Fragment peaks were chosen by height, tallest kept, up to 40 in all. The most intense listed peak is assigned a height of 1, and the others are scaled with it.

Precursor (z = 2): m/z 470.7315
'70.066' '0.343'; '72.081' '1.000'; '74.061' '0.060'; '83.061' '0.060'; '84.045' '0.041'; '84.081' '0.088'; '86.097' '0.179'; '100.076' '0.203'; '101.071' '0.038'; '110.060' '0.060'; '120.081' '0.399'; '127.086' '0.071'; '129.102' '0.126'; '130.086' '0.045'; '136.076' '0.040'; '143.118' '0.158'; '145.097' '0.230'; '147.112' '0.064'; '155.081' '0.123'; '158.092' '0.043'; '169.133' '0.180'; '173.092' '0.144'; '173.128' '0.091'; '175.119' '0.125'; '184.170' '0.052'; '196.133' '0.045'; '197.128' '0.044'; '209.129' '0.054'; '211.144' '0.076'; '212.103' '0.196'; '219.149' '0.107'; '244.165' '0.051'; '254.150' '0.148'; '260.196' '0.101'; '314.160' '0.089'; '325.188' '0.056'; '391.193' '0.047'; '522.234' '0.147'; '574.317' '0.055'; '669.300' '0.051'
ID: ATVFMTDR (prob. 99%)
Molecular formula: C40H65N11O13S
Theoretical neutral mass: 939.4484 Da
Mass error: +0.0 ppm
Share of listed intensity explained: 49%
Backbone bonds with an ion: 5 of 7
Species: Priestia megaterium
Precursor neutral mass: 939.448 Da
Order taken from the database: A1-T2, T6-D7
Matched peaks:
y1: 175.119
y3: 391.193
y4: 522.234
y5: 669.300
b2: 173.092
y1-NH3: 158.092
b2-H2O: 155.081
b3-H2O: 254.150
a2: 145.097
a3: 244.165
immonium V: 72.081
immonium T: 74.061
immonium F: 120.081

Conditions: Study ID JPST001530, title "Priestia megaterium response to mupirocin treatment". Derived from Priestia megaterium NBRC 15308 = ATCC 14581. Sample details: strain: NBRC 15308 (ATCC 14581). The sample was digested using trypsin. Recorded on Q Exactive.